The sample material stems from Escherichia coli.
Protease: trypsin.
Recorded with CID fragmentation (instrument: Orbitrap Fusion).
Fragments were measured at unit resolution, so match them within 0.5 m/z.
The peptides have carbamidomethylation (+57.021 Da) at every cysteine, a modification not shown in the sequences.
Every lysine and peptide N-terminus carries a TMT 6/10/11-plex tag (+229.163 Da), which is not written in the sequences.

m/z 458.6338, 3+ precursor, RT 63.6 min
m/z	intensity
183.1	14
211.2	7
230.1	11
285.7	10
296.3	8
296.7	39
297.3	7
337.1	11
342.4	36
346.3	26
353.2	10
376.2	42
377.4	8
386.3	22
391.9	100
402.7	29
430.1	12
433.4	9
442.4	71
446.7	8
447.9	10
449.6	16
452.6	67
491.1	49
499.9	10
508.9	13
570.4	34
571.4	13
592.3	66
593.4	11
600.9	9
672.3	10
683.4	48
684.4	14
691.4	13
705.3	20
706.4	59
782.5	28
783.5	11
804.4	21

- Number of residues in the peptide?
  Residue count: 8.

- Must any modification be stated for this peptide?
  The answer is no.

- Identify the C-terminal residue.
  K, lysine.

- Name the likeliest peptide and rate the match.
  LNLLVTDK
Confidence: secure
Next best: none

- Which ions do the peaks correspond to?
  285.7: b3++ | 296.7: y3++ | 337.1: y4-H2O++ | 342.4: b4++ | 346.3: y4++ | 376.2: y1 | 377.4: y1 iso1 | 391.9: b5++ | 402.7: y5++ | 433.4: b6-H2O++ | 442.4: b6++ | 452.6: precursor-H2O+++ | 491.1: y2 | 499.9: b7++ | 570.4: b3 | 571.4: b3 iso1 | 592.3: y3 | 593.4: y3 iso1 | 683.4: b4 | 684.4: b4 iso1 | 691.4: y4 | 782.5: b5 | 783.5: b5 iso1 | 804.4: y5

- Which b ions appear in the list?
  b3, b4, b5, b6 and b7.

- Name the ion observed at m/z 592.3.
  That peak, m/z 592.3, is y3: the last 3 residues (TDK), charge 1+.

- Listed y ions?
  y1, y2, y3, y4 and y5.